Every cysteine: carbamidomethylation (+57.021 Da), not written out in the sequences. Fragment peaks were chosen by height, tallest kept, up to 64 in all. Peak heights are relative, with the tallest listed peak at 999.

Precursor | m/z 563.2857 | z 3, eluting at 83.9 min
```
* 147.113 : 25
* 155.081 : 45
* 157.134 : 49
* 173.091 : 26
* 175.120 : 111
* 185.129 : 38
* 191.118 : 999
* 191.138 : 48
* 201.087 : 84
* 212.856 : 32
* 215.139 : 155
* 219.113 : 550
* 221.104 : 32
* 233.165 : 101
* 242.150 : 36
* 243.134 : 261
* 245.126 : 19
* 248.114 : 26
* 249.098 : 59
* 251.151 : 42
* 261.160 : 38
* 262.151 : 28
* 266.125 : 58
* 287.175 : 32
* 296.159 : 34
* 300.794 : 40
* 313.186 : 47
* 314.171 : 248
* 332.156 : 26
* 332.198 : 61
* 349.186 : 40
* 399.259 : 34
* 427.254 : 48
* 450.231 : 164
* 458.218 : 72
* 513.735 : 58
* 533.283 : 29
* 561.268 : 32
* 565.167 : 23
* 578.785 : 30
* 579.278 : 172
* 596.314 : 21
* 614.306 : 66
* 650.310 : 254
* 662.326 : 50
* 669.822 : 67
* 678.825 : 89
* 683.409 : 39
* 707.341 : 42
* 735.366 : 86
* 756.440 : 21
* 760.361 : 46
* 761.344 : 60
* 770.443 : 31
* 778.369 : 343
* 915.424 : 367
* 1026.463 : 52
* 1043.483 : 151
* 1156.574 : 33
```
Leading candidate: AFLEALQHQAETSSR
P(correct): 0.99
Other possibilities: none found
Modified residues: none; Chemical formula: C72H114N22O25; Precursor mass error: +1.6 ppm; Source protein: Heat shock protein 75 kDa, mitochondrial (Trap1, Q5XHZ0); Location: 184-198; Organism: Rattus norvegicus; Observed mass: 1686.835 Da
Interpreted peaks:
```
* 147.113 : 25 <?>
* 155.081 : 45 <?>
* 157.134 : 49 <internal AL-28>
* 173.091 : 26 <internal EA-28>
* 175.120 : 111 <y1>
* 185.129 : 38 <internal AL>
* 191.118 : 999 <a2>
* 191.138 : 48 <?>
* 201.087 : 84 <internal EA>
* 212.856 : 32 <?>
* 215.139 : 155 <internal LE-28>
* 219.113 : 550 <b2>
* 221.104 : 32 <?>
* 233.165 : 101 <internal FL-28>
* 242.150 : 36 <internal LQ>
* 243.134 : 261 <internal LE>
* 245.126 : 19 <y2-17>
* 248.114 : 26 <?>
* 249.098 : 59 <?>
* 251.151 : 42 <?>
* 261.160 : 38 <internal FL>
* 262.151 : 28 <y2>
* 266.125 : 58 <internal QH>
* 287.175 : 32 <?>
* 296.159 : 34 <internal LEA-18>
* 300.794 : 40 <?>
* 313.186 : 47 <internal ALQ>
* 314.171 : 248 <internal LEA>
* 332.156 : 26 <y3-17>
* 332.198 : 61 <b3>
* 349.186 : 40 <y3>
* 399.259 : 34 <?>
* 427.254 : 48 <internal LEAL>
* 450.231 : 164 <y4>
* 458.218 : 72 <y8^2>
* 513.735 : 58 <y9-17^2>
* 533.283 : 29 <?>
* 561.268 : 32 <y5-18>
* 565.167 : 23 <?>
* 578.785 : 30 <y10^2>
* 579.278 : 172 <y5>
* 596.314 : 21 <?>
* 614.306 : 66 <y11^2>
* 650.310 : 254 <y6>
* 662.326 : 50 <?>
* 669.822 : 67 <y12-18^2>
* 678.825 : 89 <y12^2>
* 683.409 : 39 <?>
* 707.341 : 42 <?>
* 735.366 : 86 <y13^2>
* 756.440 : 21 <?>
* 760.361 : 46 <y7-18>
* 761.344 : 60 <y7-17>
* 770.443 : 31 <?>
* 778.369 : 343 <y7>
* 915.424 : 367 <y8>
* 1026.463 : 52 <y9-17>
* 1043.483 : 151 <y9>
* 1156.574 : 33 <y10>
```

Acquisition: Organism of origin: Rattus norvegicus. The study asks how long-term dietary disulfiram changes the liver proteome in relation to its anti-obesity effects. Male Sprague-Dawley rats were fed standard diet alone or supplemented with a low or high dose of disulfiram for 12 weeks (8 per group). Livers were analysed by label-free proteomics. The protease used was trypsin. Fragmentation was carried out by HCD, with Q Exactive as the instrument.